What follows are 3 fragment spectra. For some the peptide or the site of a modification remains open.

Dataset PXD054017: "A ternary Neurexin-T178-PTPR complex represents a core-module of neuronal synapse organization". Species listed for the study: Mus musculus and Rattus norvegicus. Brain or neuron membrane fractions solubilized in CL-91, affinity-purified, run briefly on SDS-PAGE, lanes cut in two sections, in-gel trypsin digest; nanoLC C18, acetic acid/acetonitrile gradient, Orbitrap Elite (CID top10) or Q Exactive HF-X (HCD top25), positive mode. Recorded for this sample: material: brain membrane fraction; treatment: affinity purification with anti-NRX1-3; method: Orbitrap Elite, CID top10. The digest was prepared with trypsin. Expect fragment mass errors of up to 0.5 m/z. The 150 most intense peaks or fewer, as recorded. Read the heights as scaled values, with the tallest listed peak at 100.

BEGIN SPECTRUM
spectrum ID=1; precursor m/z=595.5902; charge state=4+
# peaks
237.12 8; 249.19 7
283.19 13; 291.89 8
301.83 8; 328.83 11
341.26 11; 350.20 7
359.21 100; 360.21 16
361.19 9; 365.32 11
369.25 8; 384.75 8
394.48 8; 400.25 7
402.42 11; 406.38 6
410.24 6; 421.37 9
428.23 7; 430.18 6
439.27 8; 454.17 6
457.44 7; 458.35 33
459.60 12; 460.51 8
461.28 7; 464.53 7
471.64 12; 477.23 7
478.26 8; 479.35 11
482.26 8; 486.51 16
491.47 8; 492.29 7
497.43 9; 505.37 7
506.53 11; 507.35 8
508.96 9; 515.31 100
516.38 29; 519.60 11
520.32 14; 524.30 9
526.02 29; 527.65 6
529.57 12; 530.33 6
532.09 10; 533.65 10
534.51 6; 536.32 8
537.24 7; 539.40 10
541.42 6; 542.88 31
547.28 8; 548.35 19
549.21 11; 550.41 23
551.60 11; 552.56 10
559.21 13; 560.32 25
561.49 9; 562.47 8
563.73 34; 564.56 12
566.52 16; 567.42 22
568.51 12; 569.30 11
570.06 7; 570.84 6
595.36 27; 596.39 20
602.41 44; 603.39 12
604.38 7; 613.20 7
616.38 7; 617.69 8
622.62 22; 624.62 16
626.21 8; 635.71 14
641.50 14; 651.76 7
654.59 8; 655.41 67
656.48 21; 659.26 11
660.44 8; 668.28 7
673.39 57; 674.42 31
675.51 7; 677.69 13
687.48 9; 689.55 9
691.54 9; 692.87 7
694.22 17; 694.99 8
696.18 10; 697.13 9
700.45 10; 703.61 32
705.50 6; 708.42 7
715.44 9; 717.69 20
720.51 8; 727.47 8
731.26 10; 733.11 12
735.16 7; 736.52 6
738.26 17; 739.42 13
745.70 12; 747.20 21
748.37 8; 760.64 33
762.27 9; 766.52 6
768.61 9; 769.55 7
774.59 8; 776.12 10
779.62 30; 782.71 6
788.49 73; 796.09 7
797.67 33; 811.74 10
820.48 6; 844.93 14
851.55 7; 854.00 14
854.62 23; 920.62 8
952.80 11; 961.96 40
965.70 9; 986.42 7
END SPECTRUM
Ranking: unidentified

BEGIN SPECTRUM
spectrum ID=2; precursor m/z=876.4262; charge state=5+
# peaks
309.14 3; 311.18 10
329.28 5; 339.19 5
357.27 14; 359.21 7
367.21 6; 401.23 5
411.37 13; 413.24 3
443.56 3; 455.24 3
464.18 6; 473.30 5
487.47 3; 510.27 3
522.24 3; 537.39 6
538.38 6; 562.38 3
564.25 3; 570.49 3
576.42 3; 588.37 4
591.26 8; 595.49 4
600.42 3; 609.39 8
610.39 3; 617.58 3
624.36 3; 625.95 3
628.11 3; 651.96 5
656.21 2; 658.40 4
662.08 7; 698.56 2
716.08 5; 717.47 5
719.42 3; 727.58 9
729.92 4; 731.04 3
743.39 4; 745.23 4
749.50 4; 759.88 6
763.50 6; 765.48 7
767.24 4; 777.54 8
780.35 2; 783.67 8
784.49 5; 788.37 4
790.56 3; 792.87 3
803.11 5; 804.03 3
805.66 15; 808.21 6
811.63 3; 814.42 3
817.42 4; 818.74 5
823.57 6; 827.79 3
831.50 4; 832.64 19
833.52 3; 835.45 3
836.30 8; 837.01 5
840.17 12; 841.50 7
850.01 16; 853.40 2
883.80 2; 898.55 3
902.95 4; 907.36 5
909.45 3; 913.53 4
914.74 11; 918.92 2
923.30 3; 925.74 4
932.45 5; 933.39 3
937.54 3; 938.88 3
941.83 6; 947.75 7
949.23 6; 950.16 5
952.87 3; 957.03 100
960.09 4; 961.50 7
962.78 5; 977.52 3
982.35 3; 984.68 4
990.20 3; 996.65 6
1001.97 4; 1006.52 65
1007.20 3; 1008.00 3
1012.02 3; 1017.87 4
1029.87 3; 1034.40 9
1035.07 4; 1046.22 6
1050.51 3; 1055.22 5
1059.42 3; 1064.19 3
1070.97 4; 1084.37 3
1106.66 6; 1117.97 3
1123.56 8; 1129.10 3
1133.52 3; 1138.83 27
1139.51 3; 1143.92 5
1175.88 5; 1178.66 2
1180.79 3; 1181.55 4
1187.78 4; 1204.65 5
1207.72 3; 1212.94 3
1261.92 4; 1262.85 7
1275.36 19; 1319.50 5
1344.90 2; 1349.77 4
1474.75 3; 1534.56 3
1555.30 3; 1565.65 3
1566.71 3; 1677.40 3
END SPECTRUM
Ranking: {"ENIPTPALEPQTTVIHNPDGNKESTESSNTTIEDEDVKAR picked at isotope +1": "60%", "ENIPTPALEPQTTVIHNPDGNKESTESSN(+0.98)TTIEDEDVKAR": "20%"}
Assignments, assuming the first: b3 (357.27) | y4 (473.30) | y6 (717.47) | y7 (832.64) | y7 isotope (833.52) | y26-H2O³⁺ (957.03) | y8 (961.50) | y35³⁺ (1275.36)

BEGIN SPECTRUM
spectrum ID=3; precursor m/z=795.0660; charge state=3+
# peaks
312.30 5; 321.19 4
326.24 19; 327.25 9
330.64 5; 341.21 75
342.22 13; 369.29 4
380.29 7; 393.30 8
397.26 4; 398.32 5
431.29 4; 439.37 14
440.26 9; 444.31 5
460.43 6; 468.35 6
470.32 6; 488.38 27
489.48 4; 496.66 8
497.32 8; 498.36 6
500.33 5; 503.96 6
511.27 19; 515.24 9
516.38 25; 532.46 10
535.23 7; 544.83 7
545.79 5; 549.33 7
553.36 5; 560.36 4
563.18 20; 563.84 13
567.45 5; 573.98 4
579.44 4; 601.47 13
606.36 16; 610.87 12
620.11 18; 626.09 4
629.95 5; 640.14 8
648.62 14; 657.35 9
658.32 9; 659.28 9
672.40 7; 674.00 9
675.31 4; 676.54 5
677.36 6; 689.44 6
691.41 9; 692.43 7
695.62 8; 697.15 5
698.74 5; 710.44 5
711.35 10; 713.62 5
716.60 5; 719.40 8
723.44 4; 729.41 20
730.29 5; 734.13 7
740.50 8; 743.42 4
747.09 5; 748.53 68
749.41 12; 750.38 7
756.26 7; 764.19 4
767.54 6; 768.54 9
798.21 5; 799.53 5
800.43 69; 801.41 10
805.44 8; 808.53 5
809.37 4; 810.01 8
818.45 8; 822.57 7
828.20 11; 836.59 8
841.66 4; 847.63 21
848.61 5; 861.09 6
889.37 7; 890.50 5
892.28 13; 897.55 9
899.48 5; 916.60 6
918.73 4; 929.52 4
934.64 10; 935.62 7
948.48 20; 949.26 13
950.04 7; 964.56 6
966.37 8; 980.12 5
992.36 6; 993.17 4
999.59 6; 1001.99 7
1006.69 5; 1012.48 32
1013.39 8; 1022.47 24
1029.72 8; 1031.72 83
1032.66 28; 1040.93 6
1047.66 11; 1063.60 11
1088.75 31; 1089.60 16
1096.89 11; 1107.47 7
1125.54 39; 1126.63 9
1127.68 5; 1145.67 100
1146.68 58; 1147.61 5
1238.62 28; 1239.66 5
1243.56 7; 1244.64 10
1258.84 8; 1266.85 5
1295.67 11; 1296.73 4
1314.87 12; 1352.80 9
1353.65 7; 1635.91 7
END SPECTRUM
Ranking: {"EC(+71.04)PPC(+57.02)AAPDLLGGPSVFIFPPK": "70%"}
Assignments: y3 (341.21) | y4 (488.38) | y4 isotope (489.48) | y9²⁺ (516.38) | y5 (601.47) | b11-H2O²⁺ (610.87) | b11²⁺ (620.11) | y12²⁺ (629.95) | b12²⁺ (648.62) | b6-H2O (711.35) | b6 (729.41) | b6 isotope (730.29) | y6 (748.53) | y6 isotope (749.41) | b7 (800.43) | b7 isotope (801.41) | y16²⁺ (828.20) | y7 (847.63) | y7 isotope (848.61) | b17²⁺ (892.28) | b8 (897.55) | y8-H2O (916.60) | y8 (934.64) | y8 isotope (935.62) | b18²⁺ (948.48) | b9 (1012.48) | b9 isotope (1013.39) | y9 (1031.72) | y9 isotope (1032.66) | y10 (1088.75) | y10 isotope (1089.60) | b10 (1125.54) | b10 isotope (1126.63) | y11 (1145.67) | y11 isotope (1146.68) | b11 (1238.62) | b11 isotope (1239.66) | y12 (1258.84) | b12 (1295.67) | b12 isotope (1296.73) | b13 (1352.80) | b13 isotope (1353.65) | b16 (1635.91)